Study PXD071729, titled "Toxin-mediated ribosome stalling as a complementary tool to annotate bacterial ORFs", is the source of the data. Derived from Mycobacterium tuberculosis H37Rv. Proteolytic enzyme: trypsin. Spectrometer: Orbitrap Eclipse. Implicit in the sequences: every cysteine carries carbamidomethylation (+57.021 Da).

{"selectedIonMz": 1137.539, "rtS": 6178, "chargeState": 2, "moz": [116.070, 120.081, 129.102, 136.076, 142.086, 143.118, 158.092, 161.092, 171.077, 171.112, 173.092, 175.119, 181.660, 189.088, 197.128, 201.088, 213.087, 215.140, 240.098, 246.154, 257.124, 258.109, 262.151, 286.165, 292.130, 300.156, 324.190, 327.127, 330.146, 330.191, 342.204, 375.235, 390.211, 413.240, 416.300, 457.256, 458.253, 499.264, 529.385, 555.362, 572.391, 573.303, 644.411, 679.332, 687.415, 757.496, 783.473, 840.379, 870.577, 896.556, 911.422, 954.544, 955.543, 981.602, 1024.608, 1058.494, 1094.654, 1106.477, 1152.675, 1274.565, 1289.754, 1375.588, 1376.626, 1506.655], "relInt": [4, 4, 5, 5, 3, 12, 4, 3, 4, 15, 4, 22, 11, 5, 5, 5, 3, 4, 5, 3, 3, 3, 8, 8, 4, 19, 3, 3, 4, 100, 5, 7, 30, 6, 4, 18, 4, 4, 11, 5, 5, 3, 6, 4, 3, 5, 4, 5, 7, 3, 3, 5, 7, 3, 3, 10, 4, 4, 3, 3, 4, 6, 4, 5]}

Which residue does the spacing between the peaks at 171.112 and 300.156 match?
Measured gap 129.044 versus residue mass 129.043: a match to glutamate (E).

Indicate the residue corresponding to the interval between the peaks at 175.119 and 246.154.
Between the peaks lies a gap of 71.035, matching alanine (A), for which the residue mass is 71.037.

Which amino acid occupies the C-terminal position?
R, that is, arginine.

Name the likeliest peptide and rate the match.
AVEIVGQAMTTDFASTFDGSAR
Confidence: confident

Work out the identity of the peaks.
120.081 Imm-F; 143.118 a2; 158.092 y1-NH3; 171.112 b2; 175.119 y1; 246.154 y2; 257.124 internal GQA; 300.156 b3; 324.190 internal VEI-H2O; 342.204 internal VEI; 390.211 y4; 413.240 b4; 840.379 y8; 911.422 y9; 1058.494 y10; 1274.565 y12; 1506.655 y14